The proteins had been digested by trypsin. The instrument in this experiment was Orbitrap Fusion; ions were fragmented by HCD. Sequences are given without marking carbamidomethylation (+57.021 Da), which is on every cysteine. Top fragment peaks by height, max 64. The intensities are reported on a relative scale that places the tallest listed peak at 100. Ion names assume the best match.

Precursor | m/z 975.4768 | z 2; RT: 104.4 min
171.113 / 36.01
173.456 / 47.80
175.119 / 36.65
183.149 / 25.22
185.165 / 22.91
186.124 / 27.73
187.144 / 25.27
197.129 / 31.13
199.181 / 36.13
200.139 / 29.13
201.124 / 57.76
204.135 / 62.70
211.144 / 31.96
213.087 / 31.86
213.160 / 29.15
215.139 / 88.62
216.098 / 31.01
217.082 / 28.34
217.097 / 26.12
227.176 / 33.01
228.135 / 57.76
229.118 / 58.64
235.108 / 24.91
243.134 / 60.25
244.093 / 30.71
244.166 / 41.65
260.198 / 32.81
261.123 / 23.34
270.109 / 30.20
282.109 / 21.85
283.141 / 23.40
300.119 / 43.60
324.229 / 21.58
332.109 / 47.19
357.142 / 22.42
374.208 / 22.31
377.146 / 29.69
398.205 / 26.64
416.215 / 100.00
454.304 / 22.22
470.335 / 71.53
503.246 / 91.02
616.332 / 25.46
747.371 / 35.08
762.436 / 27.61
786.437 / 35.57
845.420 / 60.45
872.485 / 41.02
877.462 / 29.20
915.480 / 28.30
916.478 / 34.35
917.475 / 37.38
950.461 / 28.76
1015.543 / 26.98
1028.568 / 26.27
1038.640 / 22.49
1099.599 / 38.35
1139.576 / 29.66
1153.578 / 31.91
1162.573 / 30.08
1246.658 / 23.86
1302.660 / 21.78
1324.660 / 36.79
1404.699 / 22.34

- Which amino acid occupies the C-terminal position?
  Lysine, i.e. K.

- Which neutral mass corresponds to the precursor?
  Neutral mass: 1948.939 Da; formula: (m/z − 1.00728) × 2.

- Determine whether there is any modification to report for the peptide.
  Negative.

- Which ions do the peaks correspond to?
    204.135 y2 +GK
  416.215 y4 +PD
  503.246 y5 +S
  616.332 y6 +I
  786.437 y8 +GI
  915.480 y9 +E
  1028.568 y10 +I
  1099.599 y11 +A
  186.124 y2-18
  398.205 y4-18

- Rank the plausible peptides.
  FNPNGSSFAIEGIISPDGK
Confidence: 0.90

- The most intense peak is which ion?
  m/z 416.215, ion y4, the last 4 residues (PDGK), charge 1+.

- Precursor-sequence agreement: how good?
  Error -7.2 ppm vs. calculated m/z 975.4838.

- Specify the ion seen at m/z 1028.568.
  The ion y10 accounts for m/z 1028.568: the last 10 residues (IEGIISPDGK), charge 1+.